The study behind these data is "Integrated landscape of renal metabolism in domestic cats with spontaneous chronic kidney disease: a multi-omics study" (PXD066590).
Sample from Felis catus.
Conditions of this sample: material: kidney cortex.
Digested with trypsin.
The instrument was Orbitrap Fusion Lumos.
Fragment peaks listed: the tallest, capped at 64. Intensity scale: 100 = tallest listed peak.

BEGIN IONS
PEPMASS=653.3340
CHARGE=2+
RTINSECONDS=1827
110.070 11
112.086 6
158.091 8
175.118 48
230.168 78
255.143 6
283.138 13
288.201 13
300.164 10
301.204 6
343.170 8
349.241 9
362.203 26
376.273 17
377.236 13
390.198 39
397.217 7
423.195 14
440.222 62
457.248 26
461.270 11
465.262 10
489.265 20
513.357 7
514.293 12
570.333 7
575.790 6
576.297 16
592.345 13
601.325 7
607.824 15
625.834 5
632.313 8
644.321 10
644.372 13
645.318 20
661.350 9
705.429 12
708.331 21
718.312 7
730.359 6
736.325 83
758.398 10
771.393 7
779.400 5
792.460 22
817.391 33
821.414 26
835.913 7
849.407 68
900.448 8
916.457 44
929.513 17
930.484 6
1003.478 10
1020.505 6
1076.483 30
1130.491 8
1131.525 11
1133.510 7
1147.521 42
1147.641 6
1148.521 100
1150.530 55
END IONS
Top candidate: (+229.16)-C(+57.02)VSC(+57.02)LPGQR (very high, 99%)
Mods: a TMT 6/10/11-plex tag on the N-terminus, carbamidomethylation on C1 and carbamidomethylation on C4
Monoisotopic mass: 1304.6532 Da
Backbone bonds with an ion: 7 of 8
Protein: Talin 1 (TLN1, A0ABI7X3Y4)
Residues: 1216-1224
Species: Felis catus
Neutral mass: 1304.653 Da
Residues the ladder does not order: P6-G7
Annotation:
175.118  y1
457.248  y4
570.333  y5
730.359  y6
817.391  y7
916.457  y8
390.198  b1
489.265  b2
576.297  b3
736.325  b4
849.407  b5
1003.478  b7
158.091  y1-NH3
343.170  y3-NH3
440.222  y4-NH3
718.312  b4-H2O
362.203  a1
461.270  a2
708.331  a4
821.414  a5
644.321  precursor-H2O++
283.138  internal PGQ
112.086  immonium R-NH3
230.168  tag ion